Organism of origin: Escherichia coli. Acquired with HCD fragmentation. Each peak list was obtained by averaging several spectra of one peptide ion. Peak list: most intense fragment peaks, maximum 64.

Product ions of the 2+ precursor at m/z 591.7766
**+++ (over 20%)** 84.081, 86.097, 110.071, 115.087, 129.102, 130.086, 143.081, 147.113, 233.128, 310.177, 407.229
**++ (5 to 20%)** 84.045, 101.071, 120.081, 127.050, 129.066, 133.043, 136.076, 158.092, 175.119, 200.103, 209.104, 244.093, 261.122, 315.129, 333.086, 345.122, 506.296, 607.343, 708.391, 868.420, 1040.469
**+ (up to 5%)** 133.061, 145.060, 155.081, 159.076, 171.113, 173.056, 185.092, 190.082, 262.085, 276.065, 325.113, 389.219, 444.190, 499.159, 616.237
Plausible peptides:
1. AAGDC[Carbamidomethyl]TTVPYK (99%)
Chemical formula: C50H79N13O18S
Theoretical neutral mass: 1181.5387 Da
Cleavages seen: 9 of 10
Taxon: Escherichia coli
Residues whose order the peaks leave open: none
Ions assigned:
407.229,y3
115.087,a2
129.102,y1-H2O
147.113,y1
143.081,b2
84.081,immonium K-NH3
233.128,int. PY-CO
130.086,y1-NH3
310.177,y2
261.122,int. PY
136.076,immonium Y
101.071,int. AG-CO
133.043,immonium C(cam)
708.391,y6
506.296,y4
200.103,b3
1040.469,y9
868.420,y7
607.343,y5
244.093,int. AGD
333.086,int. GDC[Carbamidomethyl]
315.129,b4
129.066,int. AG
276.065,int. DC[Carbamidomethyl]
173.056,int. GD
262.085,int. C[Carbamidomethyl]T
389.219,y3-H2O
145.060,int. GD-CO